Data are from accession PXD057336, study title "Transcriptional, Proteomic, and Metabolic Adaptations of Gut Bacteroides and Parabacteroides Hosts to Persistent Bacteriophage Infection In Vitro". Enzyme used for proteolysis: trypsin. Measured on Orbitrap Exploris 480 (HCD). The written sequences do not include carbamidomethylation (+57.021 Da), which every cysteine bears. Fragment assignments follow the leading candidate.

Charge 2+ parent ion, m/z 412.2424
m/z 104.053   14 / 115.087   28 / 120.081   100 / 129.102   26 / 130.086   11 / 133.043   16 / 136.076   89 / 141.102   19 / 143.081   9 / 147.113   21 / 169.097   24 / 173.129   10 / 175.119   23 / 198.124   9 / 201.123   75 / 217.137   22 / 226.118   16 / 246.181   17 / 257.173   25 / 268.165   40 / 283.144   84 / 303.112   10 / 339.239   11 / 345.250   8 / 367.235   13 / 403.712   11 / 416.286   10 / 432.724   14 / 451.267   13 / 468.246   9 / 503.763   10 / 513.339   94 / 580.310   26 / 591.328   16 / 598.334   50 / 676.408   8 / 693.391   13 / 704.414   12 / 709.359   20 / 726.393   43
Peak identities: y1 = 147.113; y2 = 246.181; y3 = 345.250; y4 = 416.286; y5 = 513.339; y5²⁺ = 257.173; y6 = 676.408; y1-H2O = 129.102; y1-NH3 = 130.086; a2 = 283.144; PA-CO internal = 141.102; PA internal = 169.097; PAV internal = 268.165; PAVV internal = 367.235; imm. F = 120.081; imm. Y = 136.076
Best hit: FYPAVVK
Posterior probability: 90%
PTMs: none
Formula: C42H62N8O9
Calculated mass: 822.4640 Da
Precursor error: +7.6 ppm
Bonds covered: 6 of 6
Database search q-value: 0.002
Source protein: Carboxynorspermidine/carboxyspermidine decarboxylase (nspC, A0A6N2RW81)
Taxon: Bacteroides intestinalis